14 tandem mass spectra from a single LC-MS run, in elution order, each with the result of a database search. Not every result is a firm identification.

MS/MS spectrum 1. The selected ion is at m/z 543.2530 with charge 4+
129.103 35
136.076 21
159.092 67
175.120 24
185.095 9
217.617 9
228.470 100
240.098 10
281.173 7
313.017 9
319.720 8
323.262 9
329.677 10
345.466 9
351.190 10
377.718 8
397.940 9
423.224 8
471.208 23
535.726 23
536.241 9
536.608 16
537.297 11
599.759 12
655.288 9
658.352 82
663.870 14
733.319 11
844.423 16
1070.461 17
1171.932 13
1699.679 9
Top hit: RGHTASESDEQQWPEEKR
Assignment confidence: 0.90
Mass error: -0.3 ppm
Source protein: Sister chromatid cohesion protein PDS5 homolog B (PDS5B, Q9NTI5)
Fragment matches: y1 (175.120); y5 (658.352); y5(2+) (329.677); y6 (844.423); b3 (351.190); b9(2+) (471.208); b10 (1070.461); b10(2+) (535.726); b11(2+) (599.759); b4-H2O(2+) (217.617); imm W (159.092)

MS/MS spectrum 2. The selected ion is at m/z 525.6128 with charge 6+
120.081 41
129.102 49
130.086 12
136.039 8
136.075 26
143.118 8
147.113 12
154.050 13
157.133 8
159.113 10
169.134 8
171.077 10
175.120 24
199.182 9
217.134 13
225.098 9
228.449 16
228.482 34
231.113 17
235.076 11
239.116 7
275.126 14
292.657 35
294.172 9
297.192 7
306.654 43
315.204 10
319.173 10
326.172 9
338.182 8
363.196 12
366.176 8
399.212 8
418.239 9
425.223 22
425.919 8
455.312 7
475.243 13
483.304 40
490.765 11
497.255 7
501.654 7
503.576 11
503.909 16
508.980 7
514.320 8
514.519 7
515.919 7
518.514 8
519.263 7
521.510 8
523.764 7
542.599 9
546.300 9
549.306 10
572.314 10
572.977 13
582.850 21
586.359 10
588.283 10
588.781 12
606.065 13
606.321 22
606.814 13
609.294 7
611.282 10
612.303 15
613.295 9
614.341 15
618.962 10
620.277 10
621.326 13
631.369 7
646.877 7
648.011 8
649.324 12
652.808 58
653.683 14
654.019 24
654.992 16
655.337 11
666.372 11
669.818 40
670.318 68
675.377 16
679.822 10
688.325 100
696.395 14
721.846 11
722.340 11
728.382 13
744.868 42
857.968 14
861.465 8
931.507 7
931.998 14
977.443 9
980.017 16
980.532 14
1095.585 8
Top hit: VRGVAMNPVEHPFGGGNHQHIGKPSTIRR
Assignment confidence: 0.90
Mass error: -1.3 ppm
Source protein: Large ribosomal subunit protein uL2 (RPL8, P62917)
Fragment matches: y1 (175.120); y9(2+) (514.320); y10(2+) (582.850); y11(2+) (646.877); y16(2+) (857.968); y16(3+) (572.314); y17(2+) (931.507); y17(3+) (621.326); y18(2+) (980.017); y18(3+) (653.683); b5 (483.304); b6 (614.341); b7 (728.382); b2-NH3(2+) (120.081); y18(3+) M+1 (654.019)

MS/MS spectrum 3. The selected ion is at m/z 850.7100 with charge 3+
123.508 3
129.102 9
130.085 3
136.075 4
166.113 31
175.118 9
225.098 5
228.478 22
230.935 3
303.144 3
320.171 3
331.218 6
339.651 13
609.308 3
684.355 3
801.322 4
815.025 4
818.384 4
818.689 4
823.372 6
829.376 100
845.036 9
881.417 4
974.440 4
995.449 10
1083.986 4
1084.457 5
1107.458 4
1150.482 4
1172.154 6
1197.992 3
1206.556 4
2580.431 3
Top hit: YRTTSSANNPNLM[+15.9949]YQDECDRR
Assignment confidence: 0.90
Mass error: +2.3 ppm
Source protein: Probable ATP-dependent RNA helicase DDX17 (DDX17, Q92841)
Fragment matches: y1 (175.118); y2 (331.218); y2(2+) (166.113); y5(2+) (339.651); y8 (1084.457); b2 (320.171); b5 (609.308); b8 (881.417); b9 (995.449); b11 (1206.556); y19-NH3(2+) (1107.458); b2-NH3 (303.144); precursor-CH4SO(3+) (829.376); precursor-NH3(3+) (845.036); imm Y (136.075)

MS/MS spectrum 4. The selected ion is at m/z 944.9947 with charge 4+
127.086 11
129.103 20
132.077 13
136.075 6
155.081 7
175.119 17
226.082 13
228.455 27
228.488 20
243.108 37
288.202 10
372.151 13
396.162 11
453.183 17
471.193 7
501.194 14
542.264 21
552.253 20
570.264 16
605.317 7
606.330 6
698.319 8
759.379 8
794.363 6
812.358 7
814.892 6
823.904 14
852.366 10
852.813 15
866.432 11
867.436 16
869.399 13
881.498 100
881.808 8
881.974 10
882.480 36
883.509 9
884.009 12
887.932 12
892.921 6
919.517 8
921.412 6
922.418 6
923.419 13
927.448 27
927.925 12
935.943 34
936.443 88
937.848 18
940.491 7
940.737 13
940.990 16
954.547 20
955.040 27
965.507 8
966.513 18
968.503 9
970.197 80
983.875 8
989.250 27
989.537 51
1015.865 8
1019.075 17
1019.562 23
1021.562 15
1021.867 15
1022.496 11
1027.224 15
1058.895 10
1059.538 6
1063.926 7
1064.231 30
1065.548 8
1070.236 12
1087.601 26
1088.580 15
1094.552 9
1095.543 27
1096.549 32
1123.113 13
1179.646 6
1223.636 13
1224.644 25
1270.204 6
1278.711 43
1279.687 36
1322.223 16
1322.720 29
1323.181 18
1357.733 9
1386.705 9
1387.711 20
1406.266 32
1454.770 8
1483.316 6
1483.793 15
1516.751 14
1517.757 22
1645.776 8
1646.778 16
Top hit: AGGGGGGGVQNGPPASPTLAHEAAPLPAGRPRPTTNLFTK
Assignment confidence: 0.90
Mass error: -0.3 ppm
Source protein: MAP/microtubule affinity-regulating kinase 4 (MARK4, Q96L34)
Fragment matches: y16(2+) (883.509); y18(2+) (954.547); y19(2+) (1019.075); y20(2+) (1087.601); y21(2+) (1123.113); y22(2+) (1179.646); y24(2+) (1278.711); y24(3+) (852.813); y25(2+) (1322.223); y25(3+) (881.808); y26(2+) (1357.733); y27(2+) (1406.266); y27(3+) (937.848); y28(2+) (1454.770); y28(3+) (970.197); y29(2+) (1483.316); y30(3+) (1027.224); b4 (243.108); b8 (471.193); b9 (570.264); b10 (698.319); b11 (812.358); b12 (869.399); y1-H2O (129.103); y24-NH3(2+) (1270.204); b7-H2O (396.162); b8-H2O (453.183); b9-H2O (552.253); b11-H2O (794.363); b12-NH3 (852.366); precursor-H2O(4+) (940.491); precursor-NH3(4+) (940.737); y16(2+) M+1 (884.009); precursor-NH3(4+) M+1 (940.990); y25(2+) M+1 (1322.720)
Apparently also in the isolation window: NQEEYKEVNFTSELR [z=2] - y1 (175.119); y2 (288.202); b3 (372.151); b4 (501.194); y7 (866.432); y8 (965.507); y9 (1094.552)

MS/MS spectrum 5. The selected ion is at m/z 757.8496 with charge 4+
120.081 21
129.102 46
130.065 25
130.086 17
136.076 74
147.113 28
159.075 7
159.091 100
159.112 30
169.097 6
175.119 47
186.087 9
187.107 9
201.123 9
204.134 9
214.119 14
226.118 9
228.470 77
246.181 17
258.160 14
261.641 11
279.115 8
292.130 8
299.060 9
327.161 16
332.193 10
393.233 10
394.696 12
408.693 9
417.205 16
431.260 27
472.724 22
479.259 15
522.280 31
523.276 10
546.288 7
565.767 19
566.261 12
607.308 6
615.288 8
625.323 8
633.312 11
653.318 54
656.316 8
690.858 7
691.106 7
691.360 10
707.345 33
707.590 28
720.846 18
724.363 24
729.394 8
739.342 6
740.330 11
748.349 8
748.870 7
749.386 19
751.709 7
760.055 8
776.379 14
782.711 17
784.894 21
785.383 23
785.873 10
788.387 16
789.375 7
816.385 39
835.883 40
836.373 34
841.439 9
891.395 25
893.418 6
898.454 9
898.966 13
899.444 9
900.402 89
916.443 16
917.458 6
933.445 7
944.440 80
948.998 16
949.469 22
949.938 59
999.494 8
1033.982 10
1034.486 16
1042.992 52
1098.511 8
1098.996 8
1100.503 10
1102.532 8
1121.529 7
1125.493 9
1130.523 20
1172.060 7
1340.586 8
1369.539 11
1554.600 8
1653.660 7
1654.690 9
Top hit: RHVEMYQWVETEESREYTEDGQVK
Assignment confidence: 0.99
Mass error: +0.8 ppm
Source protein: Transmembrane protein 43 (TMEM43, Q9BTV4)
Fragment matches: y1 (147.113); y2 (246.181); y4 (431.260); y5 (546.288); y7 (776.379); y11(2+) (656.316); y12(2+) (720.846); y14(2+) (835.883); y15(2+) (900.402); y16(2+) (949.938); y17(2+) (1042.992); y20(3+) (836.373); b3 (393.233); b4 (522.280); b4(2+) (261.641); b5 (653.318); b5(2+) (327.161); b6 (816.385); b6(2+) (408.693); b7 (944.440); b7(2+) (472.724); b8 (1130.523); b8(2+) (565.767); y1-H2O (129.102); y1-NH3 (130.086); y15-H2O(2+) (891.395); y17-H2O(2+) (1033.982); b12-H2O(2+) (785.873); a5 (625.323); a6 (788.387); a7 (916.443); a8 (1102.532); int GQ (186.087); int YQ (292.130); imm Y (136.076); imm W (159.091); y17-H2O(2+) M+1 (1034.486)

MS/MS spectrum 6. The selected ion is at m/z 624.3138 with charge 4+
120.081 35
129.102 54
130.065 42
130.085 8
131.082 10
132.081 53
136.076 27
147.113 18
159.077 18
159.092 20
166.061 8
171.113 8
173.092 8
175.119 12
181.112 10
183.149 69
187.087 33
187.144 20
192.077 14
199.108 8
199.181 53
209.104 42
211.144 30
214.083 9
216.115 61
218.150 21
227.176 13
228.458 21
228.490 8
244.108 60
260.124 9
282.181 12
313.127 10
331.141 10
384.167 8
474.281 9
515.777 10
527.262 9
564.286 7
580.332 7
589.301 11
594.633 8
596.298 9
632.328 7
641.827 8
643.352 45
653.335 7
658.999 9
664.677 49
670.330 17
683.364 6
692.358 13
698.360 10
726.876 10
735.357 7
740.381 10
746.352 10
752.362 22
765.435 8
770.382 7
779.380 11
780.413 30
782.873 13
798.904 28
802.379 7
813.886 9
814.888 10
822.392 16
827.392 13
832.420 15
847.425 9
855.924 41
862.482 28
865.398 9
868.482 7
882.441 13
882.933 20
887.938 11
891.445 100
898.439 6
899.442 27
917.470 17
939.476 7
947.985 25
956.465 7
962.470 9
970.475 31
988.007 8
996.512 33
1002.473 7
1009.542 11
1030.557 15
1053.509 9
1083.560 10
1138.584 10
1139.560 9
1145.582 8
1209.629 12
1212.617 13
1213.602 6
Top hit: REMLPGALHGELHPSEGPWGAPR
Assignment confidence: 0.90
Mass error: -3.0 ppm
Source protein: Protein Wiz (WIZ, O95785)
Fragment matches: y1 (175.119); y6 (683.364); y7 (740.381); y9 (956.465); y10 (1053.509); y10(2+) (527.262); y15(2+) (813.886); b8 (868.482); b11(2+) (596.298); imm W (159.092)

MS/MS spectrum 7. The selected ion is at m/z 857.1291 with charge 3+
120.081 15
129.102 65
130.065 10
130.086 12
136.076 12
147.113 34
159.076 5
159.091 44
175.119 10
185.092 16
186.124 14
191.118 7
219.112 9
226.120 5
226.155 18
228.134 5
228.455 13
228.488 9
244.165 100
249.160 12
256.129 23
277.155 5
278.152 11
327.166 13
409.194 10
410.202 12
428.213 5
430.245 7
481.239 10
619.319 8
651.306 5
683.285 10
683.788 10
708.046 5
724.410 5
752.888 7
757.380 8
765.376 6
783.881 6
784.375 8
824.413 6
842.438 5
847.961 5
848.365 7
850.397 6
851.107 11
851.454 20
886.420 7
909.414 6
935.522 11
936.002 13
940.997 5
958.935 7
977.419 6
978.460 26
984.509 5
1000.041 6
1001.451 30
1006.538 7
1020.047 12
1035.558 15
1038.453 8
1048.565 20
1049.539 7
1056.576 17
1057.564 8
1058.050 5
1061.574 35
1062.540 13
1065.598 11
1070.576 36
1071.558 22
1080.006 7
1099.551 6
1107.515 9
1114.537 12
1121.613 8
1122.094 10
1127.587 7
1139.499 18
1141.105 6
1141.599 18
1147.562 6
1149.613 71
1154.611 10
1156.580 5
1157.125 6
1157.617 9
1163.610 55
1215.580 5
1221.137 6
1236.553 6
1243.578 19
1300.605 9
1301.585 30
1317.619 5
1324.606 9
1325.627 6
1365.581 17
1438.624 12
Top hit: KIVDQIRPDRQTLMWSATWPK
Assignment confidence: 0.99
Mass error: +0.8 ppm
Fragment matches: y1 (147.113); y2 (244.165); y3 (430.245); y12(2+) (752.888); y17(2+) (1057.564); y20(2+) (1221.137); b9 (1065.598); b14(2+) (847.961); b15(2+) (940.997); b16(2+) (984.509); b17(2+) (1020.047); b18(2+) (1070.576); b19(2+) (1163.610); y1-H2O (129.102); y1-NH3 (130.086); y2-H2O (226.155); b9-NH3 (1048.565); b18-H2O(2+) (1061.574); b19-H2O(2+) (1154.611); precursor-NH3(3+) (851.454); imm W (159.091)

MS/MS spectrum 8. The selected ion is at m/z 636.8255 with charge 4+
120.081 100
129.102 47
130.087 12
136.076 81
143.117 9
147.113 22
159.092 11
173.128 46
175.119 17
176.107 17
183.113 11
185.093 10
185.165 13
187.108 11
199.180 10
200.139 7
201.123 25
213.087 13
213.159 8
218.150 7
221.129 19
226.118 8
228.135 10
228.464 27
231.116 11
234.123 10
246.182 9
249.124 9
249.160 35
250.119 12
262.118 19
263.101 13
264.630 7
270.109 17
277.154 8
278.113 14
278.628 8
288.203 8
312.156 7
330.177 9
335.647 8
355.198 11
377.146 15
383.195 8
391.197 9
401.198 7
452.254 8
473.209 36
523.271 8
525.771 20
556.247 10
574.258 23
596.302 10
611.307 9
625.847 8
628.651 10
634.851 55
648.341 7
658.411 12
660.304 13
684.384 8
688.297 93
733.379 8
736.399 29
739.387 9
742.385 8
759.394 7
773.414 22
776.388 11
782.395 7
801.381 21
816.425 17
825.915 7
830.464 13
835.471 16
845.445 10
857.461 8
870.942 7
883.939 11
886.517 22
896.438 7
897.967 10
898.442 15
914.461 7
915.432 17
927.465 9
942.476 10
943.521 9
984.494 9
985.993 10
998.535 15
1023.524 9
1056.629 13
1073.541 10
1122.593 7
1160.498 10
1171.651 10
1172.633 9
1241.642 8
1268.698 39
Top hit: RGGSDTNLNFDVPDGILDFHKVK
Assignment confidence: 0.99
Mass error: -1.6 ppm
Source protein: Transmembrane and coiled-coil domain protein 3 (TMCC3, Q9ULS5)
Fragment matches: y1 (147.113); y2 (246.182); y5 (658.411); y7 (886.517); y9 (1056.629); y10 (1171.651); y11 (1268.698); y11(2+) (634.851); y12(2+) (684.384); b5 (473.209); b6 (574.258); b7 (688.297); b8 (801.381); b8(2+) (401.198); b9 (915.432); y1-H2O (129.102); y1-NH3 (130.087); y11-H2O(2+) (625.847); y13-NH3(2+) (733.379); b6-H2O (556.247); b6-H2O(2+) (278.628); b7-H2O(2+) (335.647); b11-NH3 (1160.498); a7 (660.304); int PDG (270.109); int DVP (312.156); int NFD (377.146); int PDGI (383.195); int PDGILD (611.307); imm F (120.081)
Apparently also in the isolation window: IYNYLDKYVVGQSFAK [z=3] - y2 (218.150); b2 (277.154); b3 (391.197); y4 (452.254); y7 (736.399); y8 (835.471); y9 (998.535)

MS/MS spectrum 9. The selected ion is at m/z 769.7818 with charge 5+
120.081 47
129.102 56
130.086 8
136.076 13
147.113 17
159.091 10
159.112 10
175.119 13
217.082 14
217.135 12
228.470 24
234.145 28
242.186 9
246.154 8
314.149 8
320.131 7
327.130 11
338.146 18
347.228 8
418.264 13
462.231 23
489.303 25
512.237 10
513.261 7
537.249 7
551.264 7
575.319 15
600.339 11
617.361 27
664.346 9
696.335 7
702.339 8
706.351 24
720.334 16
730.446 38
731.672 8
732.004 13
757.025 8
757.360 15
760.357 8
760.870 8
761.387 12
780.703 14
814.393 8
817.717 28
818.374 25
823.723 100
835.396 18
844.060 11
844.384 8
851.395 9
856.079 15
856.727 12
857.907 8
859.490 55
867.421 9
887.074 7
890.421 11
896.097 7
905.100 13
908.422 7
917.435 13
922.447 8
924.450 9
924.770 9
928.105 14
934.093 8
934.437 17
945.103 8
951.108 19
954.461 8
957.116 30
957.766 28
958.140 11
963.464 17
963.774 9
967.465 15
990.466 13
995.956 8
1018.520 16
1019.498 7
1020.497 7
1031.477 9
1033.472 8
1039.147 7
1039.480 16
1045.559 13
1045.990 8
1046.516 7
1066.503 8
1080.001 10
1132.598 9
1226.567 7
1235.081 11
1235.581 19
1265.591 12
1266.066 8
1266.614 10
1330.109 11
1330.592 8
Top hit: EAHAQSIGMNRLTESINRDSEEPFSSVEIQAALSK
Assignment confidence: 0.90
Mass error: +0.7 ppm
Source protein: DNA replication licensing factor MCM3 (MCM3, P25205)
Fragment matches: y1 (147.113); y2 (234.145); y3 (347.228); y4 (418.264); y5 (489.303); y6 (617.361); y7 (730.446); y8 (859.490); b3 (338.146); b5 (537.249); b10 (1039.480); b21(3+) (780.703); b22(2+) (1235.081); b22(3+) (823.723); b23(3+) (856.079); b24(3+) (905.100); b25(3+) (934.093); b28(3+) (1039.147); y1-H2O (129.102); y1-NH3 (130.086); y6-NH3 (600.339); b3-H2O (320.131); b7-NH3 (720.334); b13-H2O(2+) (696.335); b14-H2O(2+) (760.870); b22-NH3(2+) (1226.567); imm F (120.081); b22(2+) M+1 (1235.581)

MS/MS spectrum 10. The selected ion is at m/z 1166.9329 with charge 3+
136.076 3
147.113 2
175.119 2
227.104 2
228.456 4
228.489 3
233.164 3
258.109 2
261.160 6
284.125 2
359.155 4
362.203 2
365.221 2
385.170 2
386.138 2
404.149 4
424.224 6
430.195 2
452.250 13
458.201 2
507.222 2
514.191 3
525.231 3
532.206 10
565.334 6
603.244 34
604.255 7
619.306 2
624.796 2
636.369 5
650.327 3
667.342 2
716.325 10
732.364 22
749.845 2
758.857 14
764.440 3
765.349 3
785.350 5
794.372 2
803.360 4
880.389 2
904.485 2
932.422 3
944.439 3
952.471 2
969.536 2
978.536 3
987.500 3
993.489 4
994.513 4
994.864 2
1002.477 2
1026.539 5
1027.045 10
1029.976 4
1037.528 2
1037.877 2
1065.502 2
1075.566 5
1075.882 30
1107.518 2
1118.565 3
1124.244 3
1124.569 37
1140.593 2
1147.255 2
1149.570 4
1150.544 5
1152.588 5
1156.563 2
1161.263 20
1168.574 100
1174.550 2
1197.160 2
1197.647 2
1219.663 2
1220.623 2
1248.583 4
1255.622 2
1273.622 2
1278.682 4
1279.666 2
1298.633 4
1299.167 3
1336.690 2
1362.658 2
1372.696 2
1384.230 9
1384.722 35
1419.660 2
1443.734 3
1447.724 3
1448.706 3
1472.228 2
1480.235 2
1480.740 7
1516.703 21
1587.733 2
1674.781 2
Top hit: LFYVPQRPYMTLGTLRDQVIYPDGREDQK
Assignment confidence: 0.90
Mass error: +0.1 ppm
Source protein: ATP-binding cassette sub-family D member 3 (ABCD3, P28288)
Fragment matches: y1 (147.113); y6 (732.364); y8 (944.439); y9 (1107.518); y12 (1447.724); b2 (261.160); b3 (424.224); b17(2+) (1026.539); b23(2+) (1384.230); y25-NH3(2+) (1480.235); a2 (233.164); precursor-NH3(3+) (1161.263); imm Y (136.076); b17(2+) M+1 (1027.045)
Apparently also in the isolation window: LASPSGSTSSGLEVVAPEGTSAPGGGPGTLDDSATICR [z=3] - y1 (175.119); y6 (650.327); y8 (880.389); y12 (1248.583); b14 (1273.622); b15 (1372.696); y15 (1419.660); b16 (1443.734); y16 (1516.703); y18 (1674.781)

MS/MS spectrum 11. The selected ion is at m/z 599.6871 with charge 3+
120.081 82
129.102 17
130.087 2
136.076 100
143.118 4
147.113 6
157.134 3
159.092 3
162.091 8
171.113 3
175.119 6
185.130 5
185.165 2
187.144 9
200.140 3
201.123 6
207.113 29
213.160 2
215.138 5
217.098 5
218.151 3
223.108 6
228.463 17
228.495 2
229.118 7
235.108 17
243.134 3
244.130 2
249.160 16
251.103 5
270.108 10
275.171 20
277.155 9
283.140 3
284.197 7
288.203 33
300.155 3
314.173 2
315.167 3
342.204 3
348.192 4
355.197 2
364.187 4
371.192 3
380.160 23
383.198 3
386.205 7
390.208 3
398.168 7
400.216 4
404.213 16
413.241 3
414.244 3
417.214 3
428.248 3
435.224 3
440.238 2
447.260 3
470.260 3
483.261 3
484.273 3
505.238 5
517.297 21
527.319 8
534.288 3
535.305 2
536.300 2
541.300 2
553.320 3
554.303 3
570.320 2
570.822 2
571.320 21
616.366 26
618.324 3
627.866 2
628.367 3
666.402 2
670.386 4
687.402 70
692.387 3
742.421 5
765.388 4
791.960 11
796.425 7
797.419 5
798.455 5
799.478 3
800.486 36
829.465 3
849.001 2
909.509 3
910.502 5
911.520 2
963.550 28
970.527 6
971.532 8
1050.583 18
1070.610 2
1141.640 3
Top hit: TLGSLRNILYLLHQR
Assignment confidence: 0.99
Mass error: -1.5 ppm
Source protein: Peroxisomal membrane protein PMP34 (SLC25A17, O43808)
Fragment matches: y1 (175.119); y3 (440.238); y4 (553.320); y5 (666.402); y6 (829.465); y13(2+) (791.960); b2 (215.138); b6 (628.367); b7 (742.421); b8(2+) (428.248); y4-H2O (535.305); y4-NH3 (536.300); a2 (187.144); imm Y (136.076)
Apparently also in the isolation window: FSYLAVIEGAK [z=2] - y1 (147.113); y2 (218.151); b2 (235.108); y3 (275.171); b3 (398.168); y4 (404.213); y5 (517.297); y6 (616.366); y7 (687.402); y8 (800.486); y9 (963.550); y10 (1050.583)

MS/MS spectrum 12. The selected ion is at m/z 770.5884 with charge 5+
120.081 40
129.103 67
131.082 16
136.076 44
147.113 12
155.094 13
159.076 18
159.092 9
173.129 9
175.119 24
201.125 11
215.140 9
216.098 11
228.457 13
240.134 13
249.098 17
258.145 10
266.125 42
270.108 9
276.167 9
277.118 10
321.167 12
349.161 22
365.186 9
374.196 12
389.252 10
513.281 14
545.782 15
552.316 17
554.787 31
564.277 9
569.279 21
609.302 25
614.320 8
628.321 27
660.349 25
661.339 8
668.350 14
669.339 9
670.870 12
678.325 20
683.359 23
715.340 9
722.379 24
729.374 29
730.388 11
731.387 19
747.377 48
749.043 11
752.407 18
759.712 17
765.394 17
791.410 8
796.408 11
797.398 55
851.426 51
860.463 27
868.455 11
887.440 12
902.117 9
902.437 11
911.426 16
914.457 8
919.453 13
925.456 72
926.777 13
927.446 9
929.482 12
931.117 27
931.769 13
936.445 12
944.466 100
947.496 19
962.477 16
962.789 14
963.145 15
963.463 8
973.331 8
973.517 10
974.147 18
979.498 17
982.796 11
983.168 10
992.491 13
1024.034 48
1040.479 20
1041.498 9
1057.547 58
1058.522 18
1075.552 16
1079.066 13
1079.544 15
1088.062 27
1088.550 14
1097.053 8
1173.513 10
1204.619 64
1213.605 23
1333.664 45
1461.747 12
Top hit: RQEVFSLSQPGGHPHNWTAISRECLNLLNGMTQK
Assignment confidence: 0.90
Mass error: +1.5 ppm
Source protein: Nucleoporin NDC1 (NDC1, Q9BTX1)
Fragment matches: y1 (147.113); y5 (564.277); y6 (678.325); y7 (791.410); y21(2+) (1213.605); y25(3+) (925.456); b4 (513.281); b5 (660.349); b6 (747.377); b6(2+) (374.196); b7 (860.463); b8 (947.496); b9 (1075.552); b25(3+) (944.466); y1-H2O (129.103); y2-NH3 (258.145); y11-NH3(2+) (609.302); y16-NH3(2+) (887.440); y21-H2O(2+) (1204.619); b6-H2O (729.374); b6-H2O(2+) (365.186); b8-H2O (929.482); b9-H2O (1057.547); b9-NH3 (1058.522); int PHN (349.161); imm F (120.081); imm W (159.092)
Apparently also in the isolation window: HQTLELEKEFLFNMYLTR [z=3] - y1 (175.119); b2 (266.125); y2 (276.167); y3 (389.252); y4 (552.316); y5 (683.359); y6 (797.398); b7 (851.426); y10 (1333.664)

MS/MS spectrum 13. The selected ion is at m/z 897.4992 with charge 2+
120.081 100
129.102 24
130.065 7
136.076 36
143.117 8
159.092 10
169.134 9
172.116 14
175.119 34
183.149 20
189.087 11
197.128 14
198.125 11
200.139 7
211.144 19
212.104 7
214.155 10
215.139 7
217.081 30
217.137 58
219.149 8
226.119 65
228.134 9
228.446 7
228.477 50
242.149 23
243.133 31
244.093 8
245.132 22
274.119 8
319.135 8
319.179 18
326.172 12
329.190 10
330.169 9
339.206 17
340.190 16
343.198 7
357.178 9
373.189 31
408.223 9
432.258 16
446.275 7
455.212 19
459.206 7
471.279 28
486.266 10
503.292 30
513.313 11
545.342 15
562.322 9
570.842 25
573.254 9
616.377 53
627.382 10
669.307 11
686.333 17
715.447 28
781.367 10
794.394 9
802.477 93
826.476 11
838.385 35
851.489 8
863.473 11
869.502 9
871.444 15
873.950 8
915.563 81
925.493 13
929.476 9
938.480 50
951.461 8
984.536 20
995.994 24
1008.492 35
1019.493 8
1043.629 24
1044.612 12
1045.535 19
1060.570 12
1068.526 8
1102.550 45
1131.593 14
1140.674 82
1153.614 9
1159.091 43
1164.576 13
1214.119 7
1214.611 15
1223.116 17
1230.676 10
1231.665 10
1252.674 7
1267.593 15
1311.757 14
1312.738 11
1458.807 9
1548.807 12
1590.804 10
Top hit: VLTQLQSVPVEEPLEL
Assignment confidence: 0.60
Fragment matches: y4 (471.279); y8 (925.493); b8 (869.502); y2-H2O (243.133); b8-H2O (851.489)
Apparently also in the isolation window: SELENIKGIFVFGNPQLSVIALGSR [z=3] - y1 (175.119); b2 (217.081); y4 (432.258); b4 (459.206); y5 (503.292); b5 (573.254); y6 (616.377); b6 (686.333); y7 (715.447); y8 (802.477); y9 (915.563); b9 (984.536); y11 (1140.674); b11 (1230.676); y14 (1458.807); b14 (1548.807)

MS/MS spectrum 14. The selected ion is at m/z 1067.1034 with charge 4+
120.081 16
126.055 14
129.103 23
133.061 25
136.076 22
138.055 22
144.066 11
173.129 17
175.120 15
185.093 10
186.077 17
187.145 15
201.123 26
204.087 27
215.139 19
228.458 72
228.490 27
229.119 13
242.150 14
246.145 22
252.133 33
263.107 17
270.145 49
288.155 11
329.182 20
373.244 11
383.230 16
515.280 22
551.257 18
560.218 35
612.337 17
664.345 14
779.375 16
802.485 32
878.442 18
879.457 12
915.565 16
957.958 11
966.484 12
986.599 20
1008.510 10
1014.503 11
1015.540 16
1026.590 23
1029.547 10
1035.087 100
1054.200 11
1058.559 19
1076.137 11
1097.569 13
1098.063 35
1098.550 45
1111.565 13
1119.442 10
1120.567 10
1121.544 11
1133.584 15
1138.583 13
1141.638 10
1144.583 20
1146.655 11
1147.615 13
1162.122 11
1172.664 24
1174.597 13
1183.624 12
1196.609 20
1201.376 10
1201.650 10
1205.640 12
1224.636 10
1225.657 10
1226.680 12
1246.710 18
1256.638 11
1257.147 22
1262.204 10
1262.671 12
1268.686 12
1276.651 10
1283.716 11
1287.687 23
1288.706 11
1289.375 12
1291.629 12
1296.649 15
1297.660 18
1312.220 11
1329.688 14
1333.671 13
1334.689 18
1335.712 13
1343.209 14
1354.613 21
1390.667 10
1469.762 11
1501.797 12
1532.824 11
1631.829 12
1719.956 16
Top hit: ISSIQSIVPALEIANAHRKPLVIIAEDVDGEALSTLVLNR
Assignment confidence: 0.90
Mass error: +1.2 ppm
Source protein: 60 kDa heat shock protein, mitochondrial (HSPD1, P10809)
Fragment matches: y1 (175.120); y7 (802.485); y8 (915.565); y9 (986.599); y11 (1172.664); y12 (1287.687); y14 (1501.797); y32(3+) (1146.655); b2 (201.123); b3 (288.155); b37(3+) (1288.706); b3-H2O (270.145); b4-H2O (383.230); a2 (173.129)

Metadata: Sampled organism(s): Homo sapiens. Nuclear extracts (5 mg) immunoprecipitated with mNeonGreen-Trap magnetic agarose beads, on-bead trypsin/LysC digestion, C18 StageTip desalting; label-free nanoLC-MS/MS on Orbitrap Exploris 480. Conditions of this sample: strain: HEK-293T; material: nuclear extract; extract: mNeonGreen-Trap immunoprecipitation. Proteins were cut into peptides with trypsin. Data were collected with HCD fragmentation on Orbitrap Exploris 480.